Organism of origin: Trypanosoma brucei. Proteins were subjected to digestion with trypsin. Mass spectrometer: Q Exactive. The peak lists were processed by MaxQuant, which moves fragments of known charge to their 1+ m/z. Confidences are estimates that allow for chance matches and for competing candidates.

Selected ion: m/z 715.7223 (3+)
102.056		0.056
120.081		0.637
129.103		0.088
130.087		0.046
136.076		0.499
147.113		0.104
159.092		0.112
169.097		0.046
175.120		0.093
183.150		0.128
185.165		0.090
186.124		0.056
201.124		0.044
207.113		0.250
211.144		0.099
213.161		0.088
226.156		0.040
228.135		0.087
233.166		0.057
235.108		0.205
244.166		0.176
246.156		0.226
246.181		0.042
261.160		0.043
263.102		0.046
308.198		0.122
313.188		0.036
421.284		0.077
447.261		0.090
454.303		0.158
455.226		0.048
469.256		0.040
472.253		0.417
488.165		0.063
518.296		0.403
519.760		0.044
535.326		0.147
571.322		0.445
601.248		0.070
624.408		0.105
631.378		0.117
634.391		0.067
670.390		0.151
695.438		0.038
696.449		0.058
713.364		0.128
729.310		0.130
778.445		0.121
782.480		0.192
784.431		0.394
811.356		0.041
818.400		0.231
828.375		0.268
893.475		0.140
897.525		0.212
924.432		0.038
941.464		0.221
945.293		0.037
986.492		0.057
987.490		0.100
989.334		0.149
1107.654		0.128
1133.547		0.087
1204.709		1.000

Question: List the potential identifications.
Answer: N[Deamidated]GEDALQVLPPLLNVVPEAR (0.90)

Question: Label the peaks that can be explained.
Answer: 102.056 E immonium, 175.120 y1, 183.150 internal LP-CO, 185.165 internal VL-CO, 211.144 internal LP, 213.161 internal VL, 228.135 internal QV, 246.156 y2, 308.198 internal LPP, 313.188 internal ALQ, 421.284 internal LPPL, 454.303 internal LQVL, 455.226 y4-NH3, 472.253 y4, 488.165 b5, 535.326 internal PPLLN, 571.322 y5, 601.248 b6, 634.391 internal PPLLNV, 670.390 y6, 729.310 b7, 784.431 y7, 811.356 b8-NH3, 828.375 b8, 897.525 y8, 924.432 b9-NH3, 941.464 b9, 1107.654 y10, 1204.709 y11

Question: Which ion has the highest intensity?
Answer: The signal at m/z 1204.709 is annotated y11: the last 11 residues (PPLLNVVPEAR), charge 1+.

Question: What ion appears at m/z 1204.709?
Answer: At m/z 1204.709: y11, corresponding to the last 11 residues (PPLLNVVPEAR), charge 1+.